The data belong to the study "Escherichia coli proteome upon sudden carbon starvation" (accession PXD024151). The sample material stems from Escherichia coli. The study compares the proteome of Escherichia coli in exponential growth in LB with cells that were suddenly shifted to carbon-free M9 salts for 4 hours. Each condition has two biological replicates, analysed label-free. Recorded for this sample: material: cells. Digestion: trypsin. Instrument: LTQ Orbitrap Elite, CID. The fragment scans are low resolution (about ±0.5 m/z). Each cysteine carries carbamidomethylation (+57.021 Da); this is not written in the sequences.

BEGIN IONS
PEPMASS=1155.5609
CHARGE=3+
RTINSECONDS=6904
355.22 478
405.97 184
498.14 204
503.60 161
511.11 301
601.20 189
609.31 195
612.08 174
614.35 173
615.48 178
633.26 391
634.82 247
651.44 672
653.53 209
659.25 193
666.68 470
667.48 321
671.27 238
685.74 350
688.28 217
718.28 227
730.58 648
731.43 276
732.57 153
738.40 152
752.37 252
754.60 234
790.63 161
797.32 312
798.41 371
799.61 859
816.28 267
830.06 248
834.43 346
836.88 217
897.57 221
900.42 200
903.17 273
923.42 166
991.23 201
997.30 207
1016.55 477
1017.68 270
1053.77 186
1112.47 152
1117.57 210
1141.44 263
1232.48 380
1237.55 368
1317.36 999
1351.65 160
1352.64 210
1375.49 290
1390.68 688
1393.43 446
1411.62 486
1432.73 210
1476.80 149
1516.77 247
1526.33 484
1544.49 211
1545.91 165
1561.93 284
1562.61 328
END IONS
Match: SATDAANAAQNRASTTMDVQSAADDTGLPM[+15.9949]LVVR, good, 90%
Mods: oxidation on M30
Theoretical neutral mass: 3463.6308 Da
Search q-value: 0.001
Species: Escherichia coli
Order not fixed by the main ion series: S1-D4, A5-A13, S14-A23, G27-L28, M30-R34
Identified fragments:
ion	m/z
y3-H2O	355.22
y5	633.26
y6	730.58
y6 13C	731.43
y8	900.42
b11-H2O	997.30
y21++	1112.47
b23++	1117.57
b25++	1232.48
y30++	1545.91